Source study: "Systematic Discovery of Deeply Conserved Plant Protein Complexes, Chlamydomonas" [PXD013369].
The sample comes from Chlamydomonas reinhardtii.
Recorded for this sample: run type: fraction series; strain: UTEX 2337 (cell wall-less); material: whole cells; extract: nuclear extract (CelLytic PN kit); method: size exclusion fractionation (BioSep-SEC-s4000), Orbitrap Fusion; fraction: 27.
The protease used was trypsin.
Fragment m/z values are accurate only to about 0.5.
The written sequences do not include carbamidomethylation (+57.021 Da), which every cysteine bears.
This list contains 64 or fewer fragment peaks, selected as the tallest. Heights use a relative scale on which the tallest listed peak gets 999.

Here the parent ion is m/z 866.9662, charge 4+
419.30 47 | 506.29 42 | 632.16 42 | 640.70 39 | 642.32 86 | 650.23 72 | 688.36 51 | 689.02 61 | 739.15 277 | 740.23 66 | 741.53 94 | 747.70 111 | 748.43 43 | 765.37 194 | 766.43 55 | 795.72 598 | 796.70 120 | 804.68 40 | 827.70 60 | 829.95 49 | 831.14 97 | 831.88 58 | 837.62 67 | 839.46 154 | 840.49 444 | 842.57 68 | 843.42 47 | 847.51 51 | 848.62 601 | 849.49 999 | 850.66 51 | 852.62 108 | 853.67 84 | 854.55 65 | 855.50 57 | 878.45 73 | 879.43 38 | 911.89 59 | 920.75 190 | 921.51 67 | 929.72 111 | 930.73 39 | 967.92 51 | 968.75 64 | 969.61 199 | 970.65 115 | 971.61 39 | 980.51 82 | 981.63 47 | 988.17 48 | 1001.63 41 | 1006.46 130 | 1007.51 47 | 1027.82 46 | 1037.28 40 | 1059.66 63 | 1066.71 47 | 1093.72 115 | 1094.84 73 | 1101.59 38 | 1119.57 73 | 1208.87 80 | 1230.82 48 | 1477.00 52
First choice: GLVTGDVVEVPLTLTLPQSVVDLLQLDSGSGGTGQ
P(correct): 90%
Also possible: none close
PTMs: none
Molecular formula: C151H254N38O54
Calculated mass: 3463.8298 Da
Precursor error: +1.7 ppm
Matched intensity: 19%
Cleavages seen: 11 of 34
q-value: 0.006
Specificity: one end was not made by the enzyme
Order not shown by the fragments: G1-V7, E9-V10, L12-V21, D22-L23, D27-G29, G31-Q35
Explained peaks: b10 = 969.61; y9 = 765.37; y11 = 1006.46; b10 iso1 = 970.65; b8 = 741.53; b7 = 642.32; y12 = 1119.57; y10 = 878.45; b21++ = 1059.66; y9 iso1 = 766.43; b11 = 1066.71; y5 = 419.30; y11 iso1 = 1007.51; y6 = 506.29; y12-H2O = 1101.59; y10 iso1 = 879.43